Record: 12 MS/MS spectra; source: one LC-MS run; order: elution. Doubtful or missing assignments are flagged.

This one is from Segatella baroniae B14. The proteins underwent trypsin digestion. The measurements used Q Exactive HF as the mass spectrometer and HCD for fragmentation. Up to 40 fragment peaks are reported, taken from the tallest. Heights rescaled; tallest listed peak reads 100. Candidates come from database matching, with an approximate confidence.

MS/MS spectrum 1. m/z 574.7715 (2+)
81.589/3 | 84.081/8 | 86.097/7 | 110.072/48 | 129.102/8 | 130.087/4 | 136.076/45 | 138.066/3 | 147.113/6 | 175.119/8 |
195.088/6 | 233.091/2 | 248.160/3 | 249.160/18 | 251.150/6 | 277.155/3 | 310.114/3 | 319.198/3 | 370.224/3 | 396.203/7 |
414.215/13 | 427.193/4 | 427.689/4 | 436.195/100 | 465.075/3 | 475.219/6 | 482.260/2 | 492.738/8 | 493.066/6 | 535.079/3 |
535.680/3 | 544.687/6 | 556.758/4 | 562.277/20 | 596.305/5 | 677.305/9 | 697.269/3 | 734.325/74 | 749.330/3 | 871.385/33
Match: YLHGDQQMR as its M+1 isotope (confidence 0.99)
Calculated monoisotopic mass: 1146.5240 Da
Ion assignments:
81.589/3 (unassigned) | 84.081/8 (unassigned) | 86.097/7 (imm. L/I) | 110.072/48 (imm. H) | 129.102/8 (unassigned) | 130.087/4 (unassigned) | 136.076/45 (imm. Y) | 138.066/3 (unassigned) | 147.113/6 (unassigned) | 175.119/8 (y1) |
195.088/6 (int(HG)) | 233.091/2 (unassigned) | 248.160/3 (unassigned) | 249.160/18 (a2) | 251.150/6 (int(LH)) | 277.155/3 (b2) | 310.114/3 (int(HGD)) | 319.198/3 (unassigned) | 370.224/3 (unassigned) | 396.203/7 (b3-H2O) |
414.215/13 (b3) | 427.193/4 (y7-H2O 2+) | 427.689/4 (unassigned) | 436.195/100 (y7 2+) | 465.075/3 (unassigned) | 475.219/6 (unassigned) | 482.260/2 (unassigned) | 492.738/8 (y8 2+) | 493.066/6 (unassigned) | 535.079/3 (unassigned) |
535.680/3 (unassigned) | 544.687/6 (unassigned) | 556.758/4 (unassigned) | 562.277/20 (y4) | 596.305/5 (unassigned) | 677.305/9 (y5) | 697.269/3 (unassigned) | 734.325/74 (y6) | 749.330/3 (unassigned) | 871.385/33 (y7)

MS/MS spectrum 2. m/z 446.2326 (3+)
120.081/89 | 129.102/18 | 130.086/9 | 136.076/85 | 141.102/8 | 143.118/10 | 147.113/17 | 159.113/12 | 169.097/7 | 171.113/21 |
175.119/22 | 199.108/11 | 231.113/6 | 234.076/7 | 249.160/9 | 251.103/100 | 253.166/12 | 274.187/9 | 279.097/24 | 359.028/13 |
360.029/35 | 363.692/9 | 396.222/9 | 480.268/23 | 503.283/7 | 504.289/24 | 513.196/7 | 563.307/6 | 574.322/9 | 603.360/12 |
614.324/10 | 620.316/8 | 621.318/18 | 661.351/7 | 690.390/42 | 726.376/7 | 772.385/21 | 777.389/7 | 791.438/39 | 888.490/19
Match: N(deam)YVAPTSVSNKR (confidence 0.98)
Calculated monoisotopic mass: 1335.6783 Da | Precursor error: -1.7 ppm
Ion assignments:
120.081/89 (unassigned) | 129.102/18 (unassigned) | 130.086/9 (unassigned) | 136.076/85 (imm. Y) | 141.102/8 (int(AP-CO)) | 143.118/10 (int(VA-CO)) | 147.113/17 (unassigned) | 159.113/12 (unassigned) | 169.097/7 (int(AP)) | 171.113/21 (int(VA)) |
175.119/22 (y1) | 199.108/11 (int(PT)) | 231.113/6 (unassigned) | 234.076/7 (unassigned) | 249.160/9 (unassigned) | 251.103/100 (a2) | 253.166/12 (unassigned) | 274.187/9 (unassigned) | 279.097/24 (b2) | 359.028/13 (unassigned) |
360.029/35 (unassigned) | 363.692/9 (unassigned) | 396.222/9 (y7 2+) | 480.268/23 (y9 2+) | 503.283/7 (unassigned) | 504.289/24 (y4) | 513.196/7 (unassigned) | 563.307/6 (unassigned) | 574.322/9 (unassigned) | 603.360/12 (y5) |
614.324/10 (unassigned) | 620.316/8 (unassigned) | 621.318/18 (unassigned) | 661.351/7 (unassigned) | 690.390/42 (y6) | 726.376/7 (unassigned) | 772.385/21 (unassigned) | 777.389/7 (unassigned) | 791.438/39 (y7) | 888.490/19 (y8)

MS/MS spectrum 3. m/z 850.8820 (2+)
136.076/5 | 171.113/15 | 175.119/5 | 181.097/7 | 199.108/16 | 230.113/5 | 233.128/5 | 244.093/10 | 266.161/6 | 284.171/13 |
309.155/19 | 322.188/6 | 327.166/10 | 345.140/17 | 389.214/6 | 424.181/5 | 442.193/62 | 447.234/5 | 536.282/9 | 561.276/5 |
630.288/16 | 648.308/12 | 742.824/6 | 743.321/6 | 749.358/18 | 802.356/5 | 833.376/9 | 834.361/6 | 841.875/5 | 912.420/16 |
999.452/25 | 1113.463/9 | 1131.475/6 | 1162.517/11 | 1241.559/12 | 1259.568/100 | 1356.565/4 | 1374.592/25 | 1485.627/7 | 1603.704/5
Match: PTQDPYSYTSNYHK (confidence 0.99)
Calculated monoisotopic mass: 1699.7478 Da | Precursor error: +1.0 ppm
Ion assignments:
136.076/5 (imm. Y) | 171.113/15 (a2) | 175.119/5 (unassigned) | 181.097/7 (b2-H2O) | 199.108/16 (b2) | 230.113/5 (int(TQ)) | 233.128/5 (unassigned) | 244.093/10 (int(QD)) | 266.161/6 (y2-H2O) | 284.171/13 (y2) |
309.155/19 (b3-H2O) | 322.188/6 (unassigned) | 327.166/10 (b3) | 345.140/17 (int(TQD)) | 389.214/6 (unassigned) | 424.181/5 (b4-H2O) | 442.193/62 (b4) | 447.234/5 (y3) | 536.282/9 (unassigned) | 561.276/5 (y4) |
630.288/16 (y10 2+) | 648.308/12 (y5) | 742.824/6 (y12-H2O 2+) | 743.321/6 (y12-NH3 2+) | 749.358/18 (y6) | 802.356/5 (y13 2+) | 833.376/9 (unassigned) | 834.361/6 (unassigned) | 841.875/5 (parent-H2O 2+) | 912.420/16 (y7) |
999.452/25 (y8) | 1113.463/9 (unassigned) | 1131.475/6 (unassigned) | 1162.517/11 (y9) | 1241.559/12 (y10-H2O) | 1259.568/100 (y10) | 1356.565/4 (unassigned) | 1374.592/25 (y11) | 1485.627/7 (y12-NH3) | 1603.704/5 (y13)

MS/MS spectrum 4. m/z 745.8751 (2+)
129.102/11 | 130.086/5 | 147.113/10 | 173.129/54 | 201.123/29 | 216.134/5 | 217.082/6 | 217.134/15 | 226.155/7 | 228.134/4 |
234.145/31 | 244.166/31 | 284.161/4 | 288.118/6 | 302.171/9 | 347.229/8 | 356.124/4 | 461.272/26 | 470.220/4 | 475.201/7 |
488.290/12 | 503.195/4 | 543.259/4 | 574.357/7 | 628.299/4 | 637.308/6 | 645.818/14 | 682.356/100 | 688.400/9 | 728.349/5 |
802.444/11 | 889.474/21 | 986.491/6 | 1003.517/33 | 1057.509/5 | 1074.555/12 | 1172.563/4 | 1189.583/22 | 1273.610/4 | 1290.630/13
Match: SLTN(deam)ANSNNINISK (confidence 0.99)
Calculated monoisotopic mass: 1489.7373 Da | Precursor error: -1.1 ppm
Ion assignments:
129.102/11 (y1-H2O) | 130.086/5 (y1-NH3) | 147.113/10 (y1) | 173.129/54 (a2) | 201.123/29 (b2) | 216.134/5 (y2-H2O) | 217.082/6 (int(TN(deam))) | 217.134/15 (unassigned) | 226.155/7 (unassigned) | 228.134/4 (int(NI)) |
234.145/31 (y2) | 244.166/31 (unassigned) | 284.161/4 (b3-H2O) | 288.118/6 (int(TN(deam)A)) | 302.171/9 (b3) | 347.229/8 (y3) | 356.124/4 (unassigned) | 461.272/26 (y4) | 470.220/4 (b5-H2O) | 475.201/7 (unassigned) |
488.290/12 (unassigned) | 503.195/4 (unassigned) | 543.259/4 (unassigned) | 574.357/7 (y5) | 628.299/4 (unassigned) | 637.308/6 (y12-NH3 2+) | 645.818/14 (y12 2+) | 682.356/100 (unassigned) | 688.400/9 (y6) | 728.349/5 (unassigned) |
802.444/11 (y7) | 889.474/21 (y8) | 986.491/6 (y9-NH3) | 1003.517/33 (y9) | 1057.509/5 (unassigned) | 1074.555/12 (y10) | 1172.563/4 (y11-NH3) | 1189.583/22 (y11) | 1273.610/4 (y12-NH3) | 1290.630/13 (y12)

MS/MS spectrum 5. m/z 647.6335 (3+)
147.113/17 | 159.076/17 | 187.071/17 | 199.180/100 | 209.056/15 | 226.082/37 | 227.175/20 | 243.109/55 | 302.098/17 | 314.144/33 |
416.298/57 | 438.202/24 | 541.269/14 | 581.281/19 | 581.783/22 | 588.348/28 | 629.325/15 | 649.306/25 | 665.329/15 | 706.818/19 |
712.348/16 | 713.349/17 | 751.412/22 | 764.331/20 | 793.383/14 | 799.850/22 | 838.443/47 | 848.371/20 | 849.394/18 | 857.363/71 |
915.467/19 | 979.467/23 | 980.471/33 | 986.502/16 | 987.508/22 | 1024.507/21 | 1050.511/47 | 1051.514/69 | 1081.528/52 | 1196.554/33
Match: LIDADDTDGGESYGDIRK as its M+1 isotope (confidence 0.99)
Calculated monoisotopic mass: 1938.8807 Da
Ion assignments:
147.113/17 (y1) | 159.076/17 (int(DA-CO)) | 187.071/17 (int(DA)) | 199.180/100 (a2) | 209.056/15 (unassigned) | 226.082/37 (unassigned) | 227.175/20 (b2) | 243.109/55 (unassigned) | 302.098/17 (int(DAD)) | 314.144/33 (unassigned) |
416.298/57 (y3) | 438.202/24 (unassigned) | 541.269/14 (y10 2+) | 581.281/19 (unassigned) | 581.783/22 (unassigned) | 588.348/28 (y5) | 629.325/15 (unassigned) | 649.306/25 (y12 2+) | 665.329/15 (unassigned) | 706.818/19 (y13 2+) |
712.348/16 (unassigned) | 713.349/17 (unassigned) | 751.412/22 (y6) | 764.331/20 (y14 2+) | 793.383/14 (unassigned) | 799.850/22 (y15 2+) | 838.443/47 (y7) | 848.371/20 (unassigned) | 849.394/18 (unassigned) | 857.363/71 (y16 2+) |
915.467/19 (unassigned) | 979.467/23 (unassigned) | 980.471/33 (unassigned) | 986.502/16 (unassigned) | 987.508/22 (unassigned) | 1024.507/21 (y9) | 1050.511/47 (unassigned) | 1051.514/69 (unassigned) | 1081.528/52 (y10) | 1196.554/33 (y11)

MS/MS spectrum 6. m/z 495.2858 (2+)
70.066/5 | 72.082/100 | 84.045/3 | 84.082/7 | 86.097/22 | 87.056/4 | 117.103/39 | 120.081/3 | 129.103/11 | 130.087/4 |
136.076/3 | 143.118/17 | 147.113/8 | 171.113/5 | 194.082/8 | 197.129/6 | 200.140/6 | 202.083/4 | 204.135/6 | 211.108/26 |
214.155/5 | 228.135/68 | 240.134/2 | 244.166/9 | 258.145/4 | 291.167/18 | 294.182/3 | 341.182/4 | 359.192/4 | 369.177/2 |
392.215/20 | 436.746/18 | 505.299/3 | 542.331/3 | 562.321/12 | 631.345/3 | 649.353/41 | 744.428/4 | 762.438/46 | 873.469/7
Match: VQISGLTSGK (confidence 0.99)
Calculated monoisotopic mass: 988.5553 Da | Precursor error: +1.8 ppm
Ion assignments:
70.066/5 (unassigned) | 72.082/100 (imm. V) | 84.045/3 (imm. Q-NH3) | 84.082/7 (imm. K-NH3) | 86.097/22 (imm. L/I) | 87.056/4 (unassigned) | 117.103/39 (unassigned) | 120.081/3 (unassigned) | 129.103/11 (y1-H2O) | 130.087/4 (y1-NH3) |
136.076/3 (unassigned) | 143.118/17 (int(GL-CO)) | 147.113/8 (y1) | 171.113/5 (int(GL)) | 194.082/8 (unassigned) | 197.129/6 (unassigned) | 200.140/6 (a2) | 202.083/4 (unassigned) | 204.135/6 (y2) | 211.108/26 (b2-NH3) |
214.155/5 (unassigned) | 228.135/68 (b2) | 240.134/2 (int(ISG-H2O)) | 244.166/9 (unassigned) | 258.145/4 (int(ISG)) | 291.167/18 (y3) | 294.182/3 (unassigned) | 341.182/4 (unassigned) | 359.192/4 (int(SGLT)) | 369.177/2 (unassigned) |
392.215/20 (y4) | 436.746/18 (y9-H2O 2+) | 505.299/3 (y5) | 542.331/3 (unassigned) | 562.321/12 (y6) | 631.345/3 (y7-H2O) | 649.353/41 (y7) | 744.428/4 (y8-H2O) | 762.438/46 (y8) | 873.469/7 (y9-NH3)

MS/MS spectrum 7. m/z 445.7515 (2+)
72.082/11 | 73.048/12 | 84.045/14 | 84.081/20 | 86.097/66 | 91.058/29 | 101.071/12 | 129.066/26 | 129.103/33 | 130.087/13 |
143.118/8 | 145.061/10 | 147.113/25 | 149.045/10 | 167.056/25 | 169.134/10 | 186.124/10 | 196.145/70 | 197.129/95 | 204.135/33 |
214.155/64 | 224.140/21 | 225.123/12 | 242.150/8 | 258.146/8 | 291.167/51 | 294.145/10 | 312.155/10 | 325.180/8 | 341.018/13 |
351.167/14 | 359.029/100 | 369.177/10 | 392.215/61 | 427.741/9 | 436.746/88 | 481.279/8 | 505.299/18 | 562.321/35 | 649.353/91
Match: QISGLTSGK (confidence 0.99)
Calculated monoisotopic mass: 889.4869 Da | Precursor error: +1.7 ppm
Ion assignments:
72.082/11 (unassigned) | 73.048/12 (unassigned) | 84.045/14 (imm. Q-NH3) | 84.081/20 (imm. K-NH3) | 86.097/66 (imm. L/I) | 91.058/29 (unassigned) | 101.071/12 (a1) | 129.066/26 (unassigned) | 129.103/33 (y1-H2O) | 130.087/13 (y1-NH3) |
143.118/8 (unassigned) | 145.061/10 (int(SG)) | 147.113/25 (y1) | 149.045/10 (unassigned) | 167.056/25 (unassigned) | 169.134/10 (unassigned) | 186.124/10 (y2-H2O) | 196.145/70 (unassigned) | 197.129/95 (unassigned) | 204.135/33 (y2) |
214.155/64 (a2) | 224.140/21 (b2-H2O) | 225.123/12 (b2-NH3) | 242.150/8 (b2) | 258.146/8 (int(ISG)) | 291.167/51 (y3) | 294.145/10 (unassigned) | 312.155/10 (b3-NH3) | 325.180/8 (y7 2+) | 341.018/13 (unassigned) |
351.167/14 (unassigned) | 359.029/100 (unassigned) | 369.177/10 (b4-NH3) | 392.215/61 (y4) | 427.741/9 (unassigned) | 436.746/88 (parent-H2O 2+) | 481.279/8 (b5-H2O) | 505.299/18 (y5) | 562.321/35 (y6) | 649.353/91 (y7)

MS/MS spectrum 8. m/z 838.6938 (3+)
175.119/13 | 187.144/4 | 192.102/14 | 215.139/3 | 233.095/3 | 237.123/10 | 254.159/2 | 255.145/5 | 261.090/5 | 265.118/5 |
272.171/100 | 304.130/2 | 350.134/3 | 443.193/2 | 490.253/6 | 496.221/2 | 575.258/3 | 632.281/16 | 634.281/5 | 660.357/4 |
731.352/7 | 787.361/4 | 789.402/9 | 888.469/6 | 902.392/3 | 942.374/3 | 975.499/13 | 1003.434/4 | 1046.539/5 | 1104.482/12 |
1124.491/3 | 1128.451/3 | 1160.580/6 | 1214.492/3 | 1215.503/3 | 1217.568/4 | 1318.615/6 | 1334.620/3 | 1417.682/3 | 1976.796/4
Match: YTGTIDNHCLNGDLYCVGGMDPR (confidence 0.90)
Calculated monoisotopic mass: 2513.0774 Da | Precursor error: -7.1 ppm
Ion assignments:
175.119/13 (y1) | 187.144/4 (int(TI-CO)) | 192.102/14 (unassigned) | 215.139/3 (int(TI)) | 233.095/3 (unassigned) | 237.123/10 (a2) | 254.159/2 (y2-H2O) | 255.145/5 (y2-NH3) | 261.090/5 (unassigned) | 265.118/5 (b2) |
272.171/100 (y2) | 304.130/2 (b3-H2O) | 350.134/3 (unassigned) | 443.193/2 (b8-NH3 2+) | 490.253/6 (unassigned) | 496.221/2 (unassigned) | 575.258/3 (y5) | 632.281/16 (y6) | 634.281/5 (unassigned) | 660.357/4 (unassigned) |
731.352/7 (y7) | 787.361/4 (unassigned) | 789.402/9 (unassigned) | 888.469/6 (unassigned) | 902.392/3 (b8) | 942.374/3 (unassigned) | 975.499/13 (unassigned) | 1003.434/4 (unassigned) | 1046.539/5 (unassigned) | 1104.482/12 (unassigned) |
1124.491/3 (unassigned) | 1128.451/3 (unassigned) | 1160.580/6 (unassigned) | 1214.492/3 (unassigned) | 1215.503/3 (b11-NH3) | 1217.568/4 (unassigned) | 1318.615/6 (unassigned) | 1334.620/3 (unassigned) | 1417.682/3 (unassigned) | 1976.796/4 (unassigned)

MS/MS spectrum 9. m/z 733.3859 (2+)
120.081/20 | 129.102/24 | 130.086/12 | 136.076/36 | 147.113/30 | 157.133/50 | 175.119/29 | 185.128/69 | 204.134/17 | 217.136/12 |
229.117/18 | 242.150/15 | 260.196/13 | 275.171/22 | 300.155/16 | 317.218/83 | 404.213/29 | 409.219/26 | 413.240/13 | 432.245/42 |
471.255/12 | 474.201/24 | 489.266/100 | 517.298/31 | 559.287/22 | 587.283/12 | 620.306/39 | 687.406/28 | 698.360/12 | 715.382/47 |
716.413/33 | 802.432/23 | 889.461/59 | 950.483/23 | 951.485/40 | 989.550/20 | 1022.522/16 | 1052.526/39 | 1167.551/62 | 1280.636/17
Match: LAIDYSDGIIEAGK as its M+1 isotope (confidence 0.99)
Calculated monoisotopic mass: 1463.7508 Da
Ion assignments:
120.081/20 (unassigned) | 129.102/24 (y1-H2O) | 130.086/12 (y1-NH3) | 136.076/36 (imm. Y) | 147.113/30 (y1) | 157.133/50 (a2) | 175.119/29 (unassigned) | 185.128/69 (b2) | 204.134/17 (y2) | 217.136/12 (unassigned) |
229.117/18 (int(ID)) | 242.150/15 (unassigned) | 260.196/13 (unassigned) | 275.171/22 (y3) | 300.155/16 (int(AID)) | 317.218/83 (unassigned) | 404.213/29 (y4) | 409.219/26 (unassigned) | 413.240/13 (b4) | 432.245/42 (unassigned) |
471.255/12 (unassigned) | 474.201/24 (unassigned) | 489.266/100 (unassigned) | 517.298/31 (y5) | 559.287/22 (unassigned) | 587.283/12 (unassigned) | 620.306/39 (unassigned) | 687.406/28 (y7) | 698.360/12 (unassigned) | 715.382/47 (unassigned) |
716.413/33 (unassigned) | 802.432/23 (y8) | 889.461/59 (y9) | 950.483/23 (unassigned) | 951.485/40 (unassigned) | 989.550/20 (unassigned) | 1022.522/16 (unassigned) | 1052.526/39 (y10) | 1167.551/62 (y11) | 1280.636/17 (y12)

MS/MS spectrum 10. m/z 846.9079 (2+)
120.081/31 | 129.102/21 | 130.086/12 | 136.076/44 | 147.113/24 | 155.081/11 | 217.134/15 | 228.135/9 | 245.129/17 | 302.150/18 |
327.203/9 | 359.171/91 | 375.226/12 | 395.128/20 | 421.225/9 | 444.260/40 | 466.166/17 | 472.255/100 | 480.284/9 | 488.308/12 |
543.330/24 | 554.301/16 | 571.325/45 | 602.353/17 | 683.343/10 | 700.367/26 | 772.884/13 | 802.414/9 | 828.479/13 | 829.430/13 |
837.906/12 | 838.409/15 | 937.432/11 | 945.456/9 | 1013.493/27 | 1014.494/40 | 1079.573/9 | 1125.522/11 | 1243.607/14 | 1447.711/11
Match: FPGFTQPDASYYGLK as its M+2 isotope (confidence 0.70)
Ion assignments:
120.081/31 (imm. F) | 129.102/21 (y1-H2O) | 130.086/12 (y1-NH3) | 136.076/44 (imm. Y) | 147.113/24 (y1) | 155.081/11 (unassigned) | 217.134/15 (a2) | 228.135/9 (unassigned) | 245.129/17 (b2) | 302.150/18 (b3) |
327.203/9 (unassigned) | 359.171/91 (unassigned) | 375.226/12 (unassigned) | 395.128/20 (unassigned) | 421.225/9 (unassigned) | 444.260/40 (unassigned) | 466.166/17 (unassigned) | 472.255/100 (unassigned) | 480.284/9 (y4) | 488.308/12 (unassigned) |
543.330/24 (unassigned) | 554.301/16 (unassigned) | 571.325/45 (unassigned) | 602.353/17 (unassigned) | 683.343/10 (unassigned) | 700.367/26 (unassigned) | 772.884/13 (unassigned) | 802.414/9 (unassigned) | 828.479/13 (unassigned) | 829.430/13 (unassigned) |
837.906/12 (unassigned) | 838.409/15 (unassigned) | 937.432/11 (unassigned) | 945.456/9 (unassigned) | 1013.493/27 (y9) | 1014.494/40 (y9 isotope) | 1079.573/9 (unassigned) | 1125.522/11 (unassigned) | 1243.607/14 (unassigned) | 1447.711/11 (unassigned)

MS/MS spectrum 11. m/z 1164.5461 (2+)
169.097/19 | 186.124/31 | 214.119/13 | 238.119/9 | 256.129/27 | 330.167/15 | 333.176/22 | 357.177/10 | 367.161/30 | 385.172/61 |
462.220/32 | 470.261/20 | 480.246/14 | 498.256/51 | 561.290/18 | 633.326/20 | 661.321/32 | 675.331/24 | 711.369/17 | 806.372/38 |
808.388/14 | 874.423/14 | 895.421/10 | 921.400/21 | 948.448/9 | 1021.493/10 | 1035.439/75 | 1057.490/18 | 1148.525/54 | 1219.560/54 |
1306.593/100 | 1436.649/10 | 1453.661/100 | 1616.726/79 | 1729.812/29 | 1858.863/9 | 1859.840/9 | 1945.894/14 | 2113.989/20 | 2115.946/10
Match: NVPASELYFSAINDMNVEGEK as its M+1 isotope (confidence 0.99)
Calculated monoisotopic mass: 2326.0787 Da
Ion assignments:
169.097/19 (int(PA)) | 186.124/31 (a2) | 214.119/13 (b2) | 238.119/9 (int(PAS-H2O)) | 256.129/27 (int(PAS)) | 330.167/15 (int(SEL)) | 333.176/22 (y3) | 357.177/10 (unassigned) | 367.161/30 (unassigned) | 385.172/61 (int(PASE)) |
462.220/32 (y4) | 470.261/20 (unassigned) | 480.246/14 (unassigned) | 498.256/51 (int(PASEL)) | 561.290/18 (y5) | 633.326/20 (unassigned) | 661.321/32 (int(PASELY)) | 675.331/24 (y6) | 711.369/17 (b7) | 806.372/38 (y7) |
808.388/14 (unassigned) | 874.423/14 (b8) | 895.421/10 (unassigned) | 921.400/21 (y8) | 948.448/9 (unassigned) | 1021.493/10 (b9) | 1035.439/75 (y9) | 1057.490/18 (y19 2+) | 1148.525/54 (y10) | 1219.560/54 (y11) |
1306.593/100 (y12) | 1436.649/10 (y13-NH3) | 1453.661/100 (y13) | 1616.726/79 (y14) | 1729.812/29 (y15) | 1858.863/9 (y16) | 1859.840/9 (unassigned) | 1945.894/14 (y17) | 2113.989/20 (y19) | 2115.946/10 (unassigned)

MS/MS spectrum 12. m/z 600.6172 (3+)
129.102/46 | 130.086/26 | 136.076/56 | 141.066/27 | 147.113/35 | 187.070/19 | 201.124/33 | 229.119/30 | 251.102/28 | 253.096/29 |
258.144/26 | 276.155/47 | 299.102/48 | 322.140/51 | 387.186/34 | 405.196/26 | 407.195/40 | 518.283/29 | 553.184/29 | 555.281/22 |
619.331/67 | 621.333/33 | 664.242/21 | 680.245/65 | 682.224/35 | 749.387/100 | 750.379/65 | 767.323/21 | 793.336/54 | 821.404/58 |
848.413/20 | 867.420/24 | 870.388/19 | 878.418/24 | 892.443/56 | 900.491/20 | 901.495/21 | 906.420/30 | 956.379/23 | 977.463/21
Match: ADNIDEIIAAMTLEEK and an aluminium ion in place of three protons (+23.958 Da), position not fixed by the fragments (confidence 0.90)
Ion assignments:
129.102/46 (y1-H2O) | 130.086/26 (y1-NH3) | 136.076/56 (unassigned) | 141.066/27 (unassigned) | 147.113/35 (y1) | 187.070/19 (b2) | 201.124/33 (unassigned) | 229.119/30 (unassigned) | 251.102/28 (unassigned) | 253.096/29 (unassigned) |
258.144/26 (y2-H2O) | 276.155/47 (y2) | 299.102/48 (unassigned) | 322.140/51 (unassigned) | 387.186/34 (y3-H2O) | 405.196/26 (y3) | 407.195/40 (unassigned) | 518.283/29 (y4) | 553.184/29 (b5) | 555.281/22 (unassigned) |
619.331/67 (y5) | 621.333/33 (unassigned) | 664.242/21 (unassigned) | 680.245/65 (unassigned) | 682.224/35 (b6) | 749.387/100 (unassigned) | 750.379/65 (y6) | 767.323/21 (unassigned) | 793.336/54 (unassigned) | 821.404/58 (y7) |
848.413/20 (unassigned) | 867.420/24 (unassigned) | 870.388/19 (unassigned) | 878.418/24 (unassigned) | 892.443/56 (y8) | 900.491/20 (unassigned) | 901.495/21 (unassigned) | 906.420/30 (unassigned) | 956.379/23 (unassigned) | 977.463/21 (unassigned)